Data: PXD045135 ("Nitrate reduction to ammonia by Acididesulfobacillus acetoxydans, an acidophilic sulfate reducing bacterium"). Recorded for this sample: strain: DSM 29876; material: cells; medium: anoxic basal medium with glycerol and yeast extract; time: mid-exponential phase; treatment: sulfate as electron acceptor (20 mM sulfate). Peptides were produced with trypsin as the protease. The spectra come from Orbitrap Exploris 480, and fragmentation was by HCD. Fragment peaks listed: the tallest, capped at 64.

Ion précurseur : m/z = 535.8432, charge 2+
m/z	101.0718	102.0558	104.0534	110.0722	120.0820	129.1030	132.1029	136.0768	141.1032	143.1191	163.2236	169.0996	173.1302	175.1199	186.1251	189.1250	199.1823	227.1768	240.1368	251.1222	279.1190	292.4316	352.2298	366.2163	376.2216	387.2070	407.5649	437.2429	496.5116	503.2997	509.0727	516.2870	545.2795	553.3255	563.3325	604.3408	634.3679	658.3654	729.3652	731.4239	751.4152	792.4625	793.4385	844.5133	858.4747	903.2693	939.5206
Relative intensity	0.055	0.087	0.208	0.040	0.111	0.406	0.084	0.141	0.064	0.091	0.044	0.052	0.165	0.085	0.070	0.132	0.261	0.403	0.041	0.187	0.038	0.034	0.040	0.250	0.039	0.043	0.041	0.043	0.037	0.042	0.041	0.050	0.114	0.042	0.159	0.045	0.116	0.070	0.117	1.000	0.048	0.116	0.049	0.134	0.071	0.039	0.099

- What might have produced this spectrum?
  ILIPAFALGR
ID confidence: 99%

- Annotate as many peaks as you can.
  Imm-F 120.0820, internal PA-CO 141.1032, internal PA 169.0996, y1 175.1199, a2 199.1823, b2 227.1768, y7++ 366.2163, internal PAFA 387.2070, y5 563.3325, y6 634.3679, y7 731.4239, y8 844.5133

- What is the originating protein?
  Integrator complex subunit 11 (DEACI_2884, A0A8S0XZ37), residues 224 to 233.

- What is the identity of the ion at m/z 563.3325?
  m/z 563.3325: y5, the last 5 residues (FALGR), charge 1+.